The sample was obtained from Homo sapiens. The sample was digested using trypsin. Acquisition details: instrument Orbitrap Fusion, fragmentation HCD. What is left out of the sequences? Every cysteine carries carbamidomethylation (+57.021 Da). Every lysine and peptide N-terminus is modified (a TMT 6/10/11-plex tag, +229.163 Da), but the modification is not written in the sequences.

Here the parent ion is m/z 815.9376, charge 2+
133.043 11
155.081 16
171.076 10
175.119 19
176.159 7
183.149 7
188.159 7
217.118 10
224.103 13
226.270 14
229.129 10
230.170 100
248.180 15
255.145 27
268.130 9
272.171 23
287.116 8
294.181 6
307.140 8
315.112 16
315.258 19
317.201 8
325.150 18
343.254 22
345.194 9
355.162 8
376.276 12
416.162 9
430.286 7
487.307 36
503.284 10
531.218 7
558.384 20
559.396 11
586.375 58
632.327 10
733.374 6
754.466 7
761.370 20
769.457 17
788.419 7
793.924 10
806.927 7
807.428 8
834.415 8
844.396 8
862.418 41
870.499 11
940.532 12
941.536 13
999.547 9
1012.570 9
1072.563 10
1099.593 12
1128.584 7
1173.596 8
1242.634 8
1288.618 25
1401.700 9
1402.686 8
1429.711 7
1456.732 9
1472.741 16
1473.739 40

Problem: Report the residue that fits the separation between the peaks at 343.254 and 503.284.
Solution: Gap of 160.030 observed, consistent with residue mass 160.031 for cysteine (C) with carbamidomethylation.

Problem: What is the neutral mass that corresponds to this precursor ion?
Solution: 1629.861 Da, obtained as 2 × (m/z − 1.00728).

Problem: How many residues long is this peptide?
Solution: 12 residues in total.

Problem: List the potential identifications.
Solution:
- LCEETPITSVPR: 0.99

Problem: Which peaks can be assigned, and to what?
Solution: 133.043 (imm. C(cam)), 175.119 (y1), 230.170 (intact tag), 255.145 (y2-NH3), 272.171 (y2), 315.258 (a1), 343.254 (b1), 503.284 (b2), 632.327 (b3), 733.374 (a4), 761.370 (b4), 769.457 (y7), 806.927 (parent-H2O 2+), 807.428 (parent-NH3 2+), 844.396 (b5-H2O), 862.418 (b5), 870.499 (y8), 999.547 (y9), 1072.563 (b7), 1128.584 (y10), 1173.596 (b8), 1242.634 (b9-H2O), 1288.618 (y11)

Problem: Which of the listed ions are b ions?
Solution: b1, b2, b3, b4, b5, b7 and b8.

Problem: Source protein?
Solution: GEM-interacting protein (GMIP, Q9P107), residues 894 to 905.

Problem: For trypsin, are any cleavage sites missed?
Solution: No site was missed.